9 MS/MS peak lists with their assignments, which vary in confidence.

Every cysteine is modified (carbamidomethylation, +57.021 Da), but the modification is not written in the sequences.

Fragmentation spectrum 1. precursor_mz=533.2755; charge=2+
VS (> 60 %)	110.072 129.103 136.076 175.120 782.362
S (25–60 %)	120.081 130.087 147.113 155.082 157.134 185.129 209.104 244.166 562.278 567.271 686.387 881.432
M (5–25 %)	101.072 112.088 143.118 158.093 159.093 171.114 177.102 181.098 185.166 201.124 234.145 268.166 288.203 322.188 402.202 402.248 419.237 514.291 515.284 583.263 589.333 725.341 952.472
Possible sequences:
- IAVGYCGLGR - high, 90%
Formula: C46H76N14O13S
Calculated monoisotopic mass: 1064.5437 Da
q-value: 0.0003
Annotation: immonium Y at 136.076, y1 at 175.120, y7 at 782.362, b2 at 185.129, a2 at 157.134, y8 at 881.432, y5 at 562.278, y9 at 952.472, y1-NH3 at 158.093, y4 at 402.248, y6 at 725.341, immonium R-NH3 at 112.088

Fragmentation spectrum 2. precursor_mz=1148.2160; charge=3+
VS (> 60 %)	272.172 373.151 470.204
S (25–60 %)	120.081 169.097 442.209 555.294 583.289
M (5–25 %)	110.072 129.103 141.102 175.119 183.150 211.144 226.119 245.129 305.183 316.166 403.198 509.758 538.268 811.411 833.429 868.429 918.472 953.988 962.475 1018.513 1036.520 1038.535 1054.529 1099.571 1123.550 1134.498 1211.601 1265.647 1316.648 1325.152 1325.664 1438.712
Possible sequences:
- [Gln->pyro-Glu]-QFNPLIHEFRPGATPFAPAFSPAGPSQASS[Phospho]PR - moderate, 75%
- [Gln->pyro-Glu]-QFNPLIHEFRPGATPFAPAFSPAGPS[Phospho]QASSPR - very low, 10%
- [Gln->pyro-Glu]-QFNPLIHEFRPGATPFAPAFSPAGPSQAS[Phospho]SPR - very low, 5%
Annotation, assuming the first: y2 at 272.172, b3 at 373.151, b4 at 470.204, internal AP at 169.097, b5 at 583.289, a5 at 555.294, a4 at 442.209, immonium F at 120.081, internal PL-CO at 183.150, y11-H3PO4 at 1036.520, y1 at 175.119, internal AP-CO at 141.102, internal PFA at 316.166, y26-H3PO4^2+i at 1325.664, internal PL at 211.144, b16^2 at 918.472, y15-H3PO4 at 1438.712, b17^2 at 953.988, y9-H3PO4 at 868.429, immonium H at 110.072, y11 at 1134.498, internal PAFS at 403.198, y12-H3PO4 at 1123.550, b7 at 833.429, b8 at 962.475, internal PF at 245.129, internal PGA at 226.119, y26-H3PO4^2 at 1325.152, y8-H3PO4 at 811.411, b10 at 1265.647

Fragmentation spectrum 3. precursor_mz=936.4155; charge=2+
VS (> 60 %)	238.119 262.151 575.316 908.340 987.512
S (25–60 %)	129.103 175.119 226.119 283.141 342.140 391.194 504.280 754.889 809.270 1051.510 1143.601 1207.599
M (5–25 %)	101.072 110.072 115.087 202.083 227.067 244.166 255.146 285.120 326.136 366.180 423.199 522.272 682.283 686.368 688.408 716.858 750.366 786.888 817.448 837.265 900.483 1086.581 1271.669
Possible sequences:
- SNT[Phospho]GPQGVSM[Oxidation]EIALESR - very high, 98%
Formula: C72H123N22O32PS
Calculated monoisotopic mass: 1870.8132 Da
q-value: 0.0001
Annotation: y9-CH4SO at 987.512, y2 at 262.151, y5 at 575.316, y9 at 1051.510, y11-CH4SO at 1143.601, y3 at 391.194, internal PQ at 226.119, y4 at 504.280, y1 at 175.119, b4-H3PO4 at 342.140, y11 at 1207.599, internal GPQ at 283.141, b3-H3PO4 at 285.120, b2 at 202.083, y7 at 817.448, y12-CH4SO at 1271.669, y13^2 at 716.858, y10-CH4SO at 1086.581, y15-H3PO4^2 at 786.888, immonium Q at 101.072, y8-CH4SO at 900.483

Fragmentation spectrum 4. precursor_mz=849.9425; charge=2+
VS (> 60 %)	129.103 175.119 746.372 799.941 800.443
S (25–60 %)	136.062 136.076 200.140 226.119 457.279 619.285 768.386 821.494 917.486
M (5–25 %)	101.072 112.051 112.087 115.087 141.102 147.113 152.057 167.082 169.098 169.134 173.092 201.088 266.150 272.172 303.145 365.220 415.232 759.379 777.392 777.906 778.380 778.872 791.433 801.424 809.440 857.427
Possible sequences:
- AKSET[Phospho]PIAPPAVPAAAK - moderate, 75%
- AKS[Phospho]ETPIAPPAVPAAAK - very low, 15%
Annotation, assuming the first: y1-H2O at 129.103, y5 at 457.279, y9 at 821.494, b2 at 200.140, b16-NH3^2 at 768.386, y1 at 147.113

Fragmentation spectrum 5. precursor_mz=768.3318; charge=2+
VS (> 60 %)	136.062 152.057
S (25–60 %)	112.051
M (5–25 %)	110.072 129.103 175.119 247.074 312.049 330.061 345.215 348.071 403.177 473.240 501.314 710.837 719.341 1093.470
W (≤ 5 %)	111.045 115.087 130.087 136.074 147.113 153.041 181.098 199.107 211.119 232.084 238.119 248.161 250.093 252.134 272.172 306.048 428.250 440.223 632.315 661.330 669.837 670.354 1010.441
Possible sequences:
- RMDASGTYQT[Phospho]PTK - high, 90%
Formula: C60H99N18O25PS
Calculated monoisotopic mass: 1534.6487 Da
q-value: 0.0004
Annotation: precursor-H3PO4^2 at 719.341, y1-H2O at 129.103, y3 at 345.215, b10-H3PO4 at 1093.470, b3 at 403.177, y1 at 147.113, b9 at 1010.441, y4-H3PO4 at 428.250, immonium Y at 136.074, y2 at 248.161, y1-NH3 at 130.087

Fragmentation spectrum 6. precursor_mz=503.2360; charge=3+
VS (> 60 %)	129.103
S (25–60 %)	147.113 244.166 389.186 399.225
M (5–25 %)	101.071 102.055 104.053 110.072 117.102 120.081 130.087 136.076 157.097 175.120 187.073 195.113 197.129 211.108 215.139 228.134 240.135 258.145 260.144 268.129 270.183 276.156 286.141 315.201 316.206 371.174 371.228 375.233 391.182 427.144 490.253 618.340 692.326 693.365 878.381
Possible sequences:
- VQEADMTDKVDEK - very high, 99%
Formula: C61H102N16O26S
Calculated monoisotopic mass: 1506.6872 Da
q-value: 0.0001
Annotation: y1-H2O at 129.103, y1 at 147.113, y2-H2O at 258.145, y2 at 276.156, y1-NH3 at 130.087, immonium M at 104.053, b2-NH3 at 211.108, y3 at 391.182, y4 at 490.253, immonium Q at 101.071, immonium E at 102.055, y5 at 618.340, b2 at 228.134

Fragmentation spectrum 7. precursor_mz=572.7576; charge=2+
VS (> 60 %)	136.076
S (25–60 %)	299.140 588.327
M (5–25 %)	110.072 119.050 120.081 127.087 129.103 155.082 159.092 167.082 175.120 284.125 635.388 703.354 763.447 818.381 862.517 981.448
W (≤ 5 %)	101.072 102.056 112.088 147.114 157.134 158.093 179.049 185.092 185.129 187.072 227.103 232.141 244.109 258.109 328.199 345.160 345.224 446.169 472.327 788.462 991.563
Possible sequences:
- YYDDGWLGR - very high, 99%
Formula: C53H69N13O16
Calculated monoisotopic mass: 1143.4985 Da
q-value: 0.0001
Annotation: immonium Y at 136.076, y5 at 588.327, a2 at 299.140, y7 at 818.381, y1 at 175.120, y6 at 703.354, immonium W at 159.092, y8 at 981.448, y2 at 232.141, y3 at 345.224, y3-NH3 at 328.199, y1-NH3 at 158.093, immonium R-NH3 at 112.088, internal GW at 244.109

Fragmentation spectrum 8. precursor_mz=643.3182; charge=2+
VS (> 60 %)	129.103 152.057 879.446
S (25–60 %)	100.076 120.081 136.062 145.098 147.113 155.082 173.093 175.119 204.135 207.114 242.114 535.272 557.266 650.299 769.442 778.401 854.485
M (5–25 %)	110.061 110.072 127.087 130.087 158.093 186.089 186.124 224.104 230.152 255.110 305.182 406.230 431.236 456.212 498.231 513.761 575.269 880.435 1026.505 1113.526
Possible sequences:
- ATSFTKDETTGK - very high, 99%
Formula: C54H88N14O22
Calculated monoisotopic mass: 1284.6198 Da
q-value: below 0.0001
Annotation: y1-H2O at 129.103, y8 at 879.446, y1 at 147.113, y6 at 650.299, b3-H2O at 242.114, y2 at 204.135, immonium F at 120.081, a2 at 145.098, y7 at 778.401, b2-H2O at 155.082, y5 at 535.272, b2 at 173.093, y10^2 at 557.266, y2-H2O at 186.124, y10 at 1113.526, y3 at 305.182, y9 at 1026.505, y1-NH3 at 130.087, y4 at 406.230, y9^2 at 513.761, internal TK at 230.152

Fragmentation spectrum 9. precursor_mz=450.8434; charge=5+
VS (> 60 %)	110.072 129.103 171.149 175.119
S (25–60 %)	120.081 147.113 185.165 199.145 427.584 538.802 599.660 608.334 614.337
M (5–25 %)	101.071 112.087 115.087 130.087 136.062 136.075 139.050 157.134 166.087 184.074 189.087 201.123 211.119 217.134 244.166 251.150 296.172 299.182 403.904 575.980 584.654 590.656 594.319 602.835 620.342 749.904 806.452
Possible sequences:
- VVIAARPTS[Phospho]AQGGRPTSAFKR - low, 50%
- VVIAARPT[Phospho]SAQGGRPTSAFKR - low, 40%
Annotation, assuming the first: a2 at 171.149, y1 at 175.119, immonium F at 120.081, y10^2 at 538.802, b2 at 199.145, y11-NH3^2 at 594.319, y7 at 806.452, internal AAR at 299.182, y11^2 at 602.835, y3-NH3^2 at 217.134, immonium Q at 101.071, immonium R-NH3 at 112.087

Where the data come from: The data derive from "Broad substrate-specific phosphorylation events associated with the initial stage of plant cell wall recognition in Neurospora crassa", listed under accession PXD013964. Sample origin: Neurospora crassa. Enzyme: trypsin. Run on Q Exactive.